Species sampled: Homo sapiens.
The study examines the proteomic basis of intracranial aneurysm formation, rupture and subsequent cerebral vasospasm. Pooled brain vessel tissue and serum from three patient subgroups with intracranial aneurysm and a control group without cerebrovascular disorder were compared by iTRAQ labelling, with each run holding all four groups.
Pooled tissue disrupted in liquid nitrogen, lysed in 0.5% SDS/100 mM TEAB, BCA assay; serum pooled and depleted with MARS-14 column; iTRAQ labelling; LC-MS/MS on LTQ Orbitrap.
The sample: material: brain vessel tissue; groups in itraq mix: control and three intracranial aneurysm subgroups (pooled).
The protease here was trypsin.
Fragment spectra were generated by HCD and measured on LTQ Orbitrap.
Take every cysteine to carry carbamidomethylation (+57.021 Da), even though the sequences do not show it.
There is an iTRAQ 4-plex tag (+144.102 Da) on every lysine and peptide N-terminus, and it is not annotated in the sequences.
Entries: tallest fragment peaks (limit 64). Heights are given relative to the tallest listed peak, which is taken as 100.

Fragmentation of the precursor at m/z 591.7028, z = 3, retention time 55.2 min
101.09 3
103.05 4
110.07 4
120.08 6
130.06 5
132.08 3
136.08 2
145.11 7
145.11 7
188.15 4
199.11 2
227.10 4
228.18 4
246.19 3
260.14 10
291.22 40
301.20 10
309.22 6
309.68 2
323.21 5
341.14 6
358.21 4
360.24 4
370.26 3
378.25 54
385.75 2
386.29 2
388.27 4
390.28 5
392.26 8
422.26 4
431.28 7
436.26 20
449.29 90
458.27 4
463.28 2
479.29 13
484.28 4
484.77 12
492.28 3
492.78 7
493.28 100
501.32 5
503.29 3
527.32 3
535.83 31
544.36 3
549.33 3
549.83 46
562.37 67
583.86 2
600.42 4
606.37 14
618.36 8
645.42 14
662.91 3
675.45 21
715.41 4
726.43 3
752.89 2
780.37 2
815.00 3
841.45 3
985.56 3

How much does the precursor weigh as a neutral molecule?
1772.087 Da; that is (m/z − 1.00728) times 3.

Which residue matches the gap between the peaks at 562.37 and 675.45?
Taking the difference yields 113.08, in agreement with leucine or isoleucine (L/I), residue mass 113.08.

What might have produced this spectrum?
DLKPENLLLASK (firm)

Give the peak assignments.
493.28 b6++, 449.29 y3, 562.37 y4, 378.25 y2, 549.83 b7++, 291.22 y1, 675.45 y5, 436.26 b5++, 645.42 b3, 606.37 b8++, 484.77 b6-NH3++, 260.14 b1, 431.28 y3-H2O, 341.14 internal-PEN, 323.21 b3++, 360.24 y2-H2O, 227.10 internal-PE, 484.28 b6-H2O++, 662.91 b9++, 985.56 b6, 544.36 y4-H2O, 370.26 internal-KP, 199.11 internal-PE-CO, 386.29 internal-LK

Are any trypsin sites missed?
There are none.

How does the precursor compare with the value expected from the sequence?
The deviation from the calculated m/z of 591.6997 is +5.2 ppm.

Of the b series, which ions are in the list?
b1, b3, b5, b6, b7, b8 and b9.